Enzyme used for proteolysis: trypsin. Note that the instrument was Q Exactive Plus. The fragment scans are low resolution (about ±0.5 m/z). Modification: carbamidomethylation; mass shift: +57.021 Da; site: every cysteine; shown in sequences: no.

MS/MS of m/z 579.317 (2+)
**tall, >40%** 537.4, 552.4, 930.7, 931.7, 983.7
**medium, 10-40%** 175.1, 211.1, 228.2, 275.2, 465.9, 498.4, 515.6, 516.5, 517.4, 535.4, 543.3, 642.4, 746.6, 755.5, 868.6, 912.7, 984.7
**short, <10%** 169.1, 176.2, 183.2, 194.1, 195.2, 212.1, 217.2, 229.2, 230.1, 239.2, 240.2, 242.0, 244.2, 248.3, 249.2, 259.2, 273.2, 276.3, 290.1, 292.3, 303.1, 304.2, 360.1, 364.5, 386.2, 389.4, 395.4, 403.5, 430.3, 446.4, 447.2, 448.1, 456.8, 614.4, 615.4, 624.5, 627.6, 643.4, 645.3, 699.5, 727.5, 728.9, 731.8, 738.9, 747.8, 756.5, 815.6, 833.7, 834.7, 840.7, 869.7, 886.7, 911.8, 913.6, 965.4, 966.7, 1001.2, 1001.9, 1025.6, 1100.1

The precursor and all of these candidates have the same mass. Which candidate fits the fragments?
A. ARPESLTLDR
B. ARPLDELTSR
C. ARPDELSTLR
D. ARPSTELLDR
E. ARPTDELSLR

D, sequence ARPSTELLDR. Match counts for b and y ions: 11 for A, 8 for B, 9 for C, 15 for D and 7 for E.

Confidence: 99%
Peak annotations: y1+ at 175.1, y3+ at 403.5, y4+ at 516.5, y6+ at 746.6, y8+ at 930.7, y8++ at 465.9, b2+ at 228.2, b6+ at 642.4, b7+ at 755.5, b8+ at 868.6, b9+ at 983.7, y2-NH3+ at 273.2, y4-H2O+ at 498.4, y5-H2O+ at 627.6, y7-H2O+ at 815.6, y8-H2O+ at 912.7, b4-NH3+ at 395.4, b6-H2O+ at 624.5, a6+ at 614.4, y4+ iso1 at 517.4, b6+ iso1 at 643.4, b8+ iso1 at 869.7, y8+ iso1 at 931.7, b9+ iso1 at 984.7